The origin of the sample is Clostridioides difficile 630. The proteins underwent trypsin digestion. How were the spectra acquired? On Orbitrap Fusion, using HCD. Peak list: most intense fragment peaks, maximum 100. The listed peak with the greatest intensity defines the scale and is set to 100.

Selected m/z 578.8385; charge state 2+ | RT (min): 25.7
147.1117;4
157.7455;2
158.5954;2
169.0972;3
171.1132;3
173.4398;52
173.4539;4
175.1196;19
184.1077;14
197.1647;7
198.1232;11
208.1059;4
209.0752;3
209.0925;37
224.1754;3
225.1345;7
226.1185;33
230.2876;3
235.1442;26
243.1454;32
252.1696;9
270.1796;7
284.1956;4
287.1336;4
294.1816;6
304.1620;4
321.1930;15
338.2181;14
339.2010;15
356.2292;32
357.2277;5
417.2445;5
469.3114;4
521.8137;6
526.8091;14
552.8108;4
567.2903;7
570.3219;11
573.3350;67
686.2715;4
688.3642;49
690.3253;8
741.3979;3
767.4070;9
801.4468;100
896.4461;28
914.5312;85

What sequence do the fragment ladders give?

For precursor m/z 578.8385 and charge 2+: neutral mass 1155.662 Da.

y-ion series, C-terminus onward, starting at 19.018 (water plus a proton):
y1 175.1196: +156.1018 = R
y2 304.1620: +129.0424 = E
y3 417.2445: +113.0825 = L/I
y? 573.3350: +156.0905 = a mass that would fit R, or G + V
y? 688.3642: +115.0292 = D
y? 801.4468: +113.0826 = L/I
y? 914.5312: +113.0844 = L/I
Step from the last y ion to MH+: 242.14 = a mass that would fit E + L/I, or K + N

b-ion series, N-terminus onward, starting at 1.007 (a proton):
b2 243.1454: +242.1381 = a mass that would fit E + L/I, or K + N
b3 356.2292: +113.0838 = L/I
b4 469.3114: +113.0822 = L/I

These singly charged ions give only part of the sequence: {242.1381}LLD{156.0905}LER. Mass does not tell L from I, so L stands for either.

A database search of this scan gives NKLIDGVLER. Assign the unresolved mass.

242.1381 Da is NK, whose residues add up to 242.138.
156.0905 Da is GV, whose residues add up to 156.090.
Its calculated mass is 1155.661 Da, and the precursor gives 1155.662.

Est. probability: 99%
Ion assignments: 801.4468: y7 | 914.5312: y8 | 573.3350: y5 | 688.3642: y6 | 226.1185: b2-NH3 | 356.2292: b3 | 243.1454: b2 | 175.1196: y1 | 339.2010: b3-NH3 | 338.2181: b3-H2O | 570.3219: parent-NH3^2 | 225.1345: b2-H2O | 270.1796: int GVL | 521.8137: y9^2 | 417.2445: y3 | 304.1620: y2 | 469.3114: b4 | 287.1336: y2-NH3